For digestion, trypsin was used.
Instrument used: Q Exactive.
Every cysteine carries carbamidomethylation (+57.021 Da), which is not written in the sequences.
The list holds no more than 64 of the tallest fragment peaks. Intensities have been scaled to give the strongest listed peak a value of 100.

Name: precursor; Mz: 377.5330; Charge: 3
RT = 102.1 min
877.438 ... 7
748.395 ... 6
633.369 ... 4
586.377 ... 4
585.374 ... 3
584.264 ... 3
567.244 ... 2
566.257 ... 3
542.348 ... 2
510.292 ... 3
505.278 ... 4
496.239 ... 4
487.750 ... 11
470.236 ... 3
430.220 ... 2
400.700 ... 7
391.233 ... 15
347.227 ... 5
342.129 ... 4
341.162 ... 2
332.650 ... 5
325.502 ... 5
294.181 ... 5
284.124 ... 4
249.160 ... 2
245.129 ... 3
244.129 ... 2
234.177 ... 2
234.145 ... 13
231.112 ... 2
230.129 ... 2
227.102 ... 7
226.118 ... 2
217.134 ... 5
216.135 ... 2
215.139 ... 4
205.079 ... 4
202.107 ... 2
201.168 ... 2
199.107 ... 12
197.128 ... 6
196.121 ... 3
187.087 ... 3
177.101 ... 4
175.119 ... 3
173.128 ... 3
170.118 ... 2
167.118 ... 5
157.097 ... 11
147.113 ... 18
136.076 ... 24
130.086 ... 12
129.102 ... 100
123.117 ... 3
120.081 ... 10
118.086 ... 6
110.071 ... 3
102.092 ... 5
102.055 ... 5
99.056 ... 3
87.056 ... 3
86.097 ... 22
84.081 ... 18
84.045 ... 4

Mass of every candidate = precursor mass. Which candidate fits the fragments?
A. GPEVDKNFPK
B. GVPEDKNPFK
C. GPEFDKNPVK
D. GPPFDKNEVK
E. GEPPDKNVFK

B fits best.

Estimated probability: 0.99
Assignments: 84.045: Imm-E-H2O, 84.081: Imm-K-NH3, 87.056: Imm-N, 102.055: Imm-E, 120.081: Imm-F, 129.102: a2, 130.086: y1-NH3, 147.113: y1, 157.097: b2, 196.121: y3++, 197.128: internal-VP, 199.107: internal-PE-CO, 216.135: internal-DK-CO, 217.134: internal-PF-CO, 227.102: internal-PE, 244.129: internal-DK, 245.129: internal-PF, 294.181: y2, 325.502: y8+++, 342.129: internal-PED, 391.233: y3, 430.220: y7-H2O++, 487.750: y8++, 505.278: y4, 584.264: internal-PEDKN, 633.369: y5, 748.395: y6, 877.438: y7